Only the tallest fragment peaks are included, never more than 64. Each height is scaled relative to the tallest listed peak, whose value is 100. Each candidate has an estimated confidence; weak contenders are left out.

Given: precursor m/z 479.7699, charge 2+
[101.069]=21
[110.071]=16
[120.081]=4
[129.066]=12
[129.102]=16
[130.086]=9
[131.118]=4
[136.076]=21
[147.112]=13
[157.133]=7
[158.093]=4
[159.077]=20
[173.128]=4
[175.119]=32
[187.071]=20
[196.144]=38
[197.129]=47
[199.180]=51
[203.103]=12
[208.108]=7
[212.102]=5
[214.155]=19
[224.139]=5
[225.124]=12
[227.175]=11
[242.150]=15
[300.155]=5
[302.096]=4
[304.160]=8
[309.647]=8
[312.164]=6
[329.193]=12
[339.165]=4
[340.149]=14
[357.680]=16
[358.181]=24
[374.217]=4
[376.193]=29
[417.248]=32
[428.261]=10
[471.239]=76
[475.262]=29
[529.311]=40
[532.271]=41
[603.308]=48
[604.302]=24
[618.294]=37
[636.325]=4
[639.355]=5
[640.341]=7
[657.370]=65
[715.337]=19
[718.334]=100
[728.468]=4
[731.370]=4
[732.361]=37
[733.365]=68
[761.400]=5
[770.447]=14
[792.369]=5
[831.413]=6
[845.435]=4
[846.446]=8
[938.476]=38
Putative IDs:
1. LLQEVSNR 0.99
Calculated mass: 957.5243 Da | Mass error: +0.9 ppm | Backbone bonds with an ion: 5 of 7 | Precursor neutral mass: 957.525 Da | Order taken from the database: S6-N7
Peaks accounted for: {"immonium Q": 101.069, "y1-NH3+": 158.093, "y1+": 175.119, "a2+": 199.180, "b2+": 227.175, "y6-H2O++": 357.680, "y3-H2O+": 358.181, "y3+": 376.193, "y4+": 475.262, "y5+": 604.302, "y6-NH3+": 715.337, "y6+": 732.361}
Probable co-eluting peptide: DAIQTVGPR/2 at m/z 478.76, with b2+ 187.071, b3+ 300.155, y3+ 329.193, y4+ 428.261, y5+ 529.311, y6+ 657.370, y7+ 770.447

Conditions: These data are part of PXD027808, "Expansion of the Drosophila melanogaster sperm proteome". The sample was taken from Drosophila melanogaster. For digestion, trypsin was used. Note that the instrument was Q Exactive.